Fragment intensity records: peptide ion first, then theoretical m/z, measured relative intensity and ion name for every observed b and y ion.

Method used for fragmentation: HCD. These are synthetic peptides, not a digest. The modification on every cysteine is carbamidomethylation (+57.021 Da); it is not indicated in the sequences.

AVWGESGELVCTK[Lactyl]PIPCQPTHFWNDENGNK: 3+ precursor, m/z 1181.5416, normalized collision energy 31
147.1128 8 y1
171.1128 71 b2
281.1350 7 y5++
318.1772 8 y3
357.1921 52 b3
414.2136 50 b4
432.2201 35 y4
543.2562 29 b5
561.2627 81 y5
630.2882 28 b6
676.2897 20 y6
729.8235 18 y12++
745.3532 13 b13++
790.3326 20 y7
816.3522 90 b8
929.4363 51 b9
976.4119 100 y8
1027.4629 7 y17++
1123.4803 36 y9
1178.0448 6 y19++
1210.5723 13 b21++
1260.5392 31 y10
1361.5869 6 y11
1458.6396 41 y12
1586.6982 8 y13
1586.7520 3 b14
1593.7164 7 y27++
1613.2239 3 b27++

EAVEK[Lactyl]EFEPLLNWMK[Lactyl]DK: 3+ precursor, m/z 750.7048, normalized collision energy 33
147.1128 15 y1
201.0870 30 b2
262.1397 19 y2
300.1554 13 b3
429.1980 8 b4
462.2558 71 y3
593.2963 65 y4
608.8234 18 y9++
629.3141 22 b5
758.3567 30 b6
779.3756 56 y5
893.4186 100 y6
905.4251 20 b7
1006.5026 71 y7
1034.4677 40 b8
1119.5867 17 y8
1216.6394 51 y9
1244.6045 8 b10

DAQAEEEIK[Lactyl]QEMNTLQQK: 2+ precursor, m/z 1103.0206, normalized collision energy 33
147.1128 10 y1
187.0713 48 b2
275.1714 34 y2
315.1299 100 b3
386.1670 72 b4
403.2299 29 y3
515.2096 43 b5
516.3140 57 y4
617.3617 34 y5
644.2522 30 b6
731.4046 40 y6
773.2948 40 b7
862.4451 33 y7
991.4877 38 y8
1119.5463 31 y9
1319.6624 51 y10
1432.7465 14 y11

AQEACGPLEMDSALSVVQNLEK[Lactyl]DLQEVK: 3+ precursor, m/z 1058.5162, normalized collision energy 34
147.1128 71 y1
200.1030 97 b2
246.1812 45 y2
329.1456 65 b3
375.2238 29 y3
400.1827 32 b4
503.2824 53 y4
616.3665 68 y5
617.2348 44 b6
731.3934 77 y6
931.5095 77 y7
1060.5521 100 y8
1173.6361 54 y9
1287.6791 99 y10
1415.7377 51 y11
1514.8060 59 y12
1613.8745 19 y13
1700.9065 19 y14

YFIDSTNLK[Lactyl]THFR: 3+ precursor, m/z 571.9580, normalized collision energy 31
175.1190 100 y1
311.1390 82 b2
322.1874 28 y2
424.2231 5 b3
437.2507 16 y6++
459.2463 30 y3
494.2722 16 y7++
539.2500 3 b4
544.7960 17 y8++
560.2939 75 y4
588.3120 39 y9++
628.3139 4 b10++
645.8255 55 y10++
702.3675 46 y11++
760.4100 83 y5
775.9017 8 y12++
873.4941 39 y6
987.5370 39 y7
1088.5847 1 y8
1175.6167 10 y9
1290.6437 21 y10

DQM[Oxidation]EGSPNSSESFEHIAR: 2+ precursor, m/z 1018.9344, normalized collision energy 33
175.1190 17 y1
244.0928 21 b2
246.1561 18 y2
359.2401 8 y3
391.1282 16 b3
496.2990 20 y4
520.1708 4 b4
625.3416 5 y5
664.2243 3 b6
687.3259 9 y12++
772.4100 6 y6
859.4421 20 y7
988.4847 9 y8
1075.5167 15 y9
1162.5487 20 y10
1276.5917 9 y11
1373.6444 100 y12
1460.6764 12 y13
1517.6979 19 y14
1646.7405 9 y15

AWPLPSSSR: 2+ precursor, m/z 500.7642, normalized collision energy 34
175.1190 12 y1
258.1237 20 b2
267.1375 21 y5++
323.6796 3 y6++
349.1830 1 y3
355.1765 2 b3
372.2060 2 y7++
436.2150 4 y4
468.2605 1 b4
533.2678 100 y5
646.3519 9 y6
743.4046 92 y7

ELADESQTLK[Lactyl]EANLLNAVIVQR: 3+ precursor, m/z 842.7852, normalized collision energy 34
175.1190 28 y1
243.1339 19 b2
303.1775 12 y2
314.1711 3 b3
402.2459 29 y3
429.1980 4 b4
515.3300 44 y4
558.2406 5 b5
594.2932 6 b10++
614.3984 38 y5
645.2726 4 b6
685.4355 34 y6
773.3312 5 b7
799.4785 100 y7
807.8965 4 b14++
874.3788 8 b8
912.5625 79 y8
987.4630 11 b9
1025.6466 17 y9
1139.6896 29 y10
1142.6108 17 y20++
1187.5790 7 b10
1210.7267 17 y11
1316.6216 3 b11
1339.7692 14 y12
1387.6587 2 b12
1539.8854 6 y13
1614.7858 2 b14

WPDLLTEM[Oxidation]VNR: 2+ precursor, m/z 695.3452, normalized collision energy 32
175.1190 73 y1
284.1393 37 b2
289.1619 21 y2
388.2303 11 y3
399.1663 25 b3
496.2657 18 y8++
512.2504 21 b4
535.2657 28 y4
553.7792 2 y9++
602.3055 35 y10++
664.3083 44 y5
765.3560 100 y6
855.4247 2 b7
878.4400 44 y7
991.5241 19 y8
1106.5510 27 y9
1203.6038 42 y10

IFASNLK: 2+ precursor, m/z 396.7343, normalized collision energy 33
147.1128 26 y1
260.1969 37 y2
261.1598 11 b2
340.1923 3 y6++
374.2398 19 y3
461.2718 40 y4
532.3090 100 y5
533.2719 12 b5
679.3774 73 y6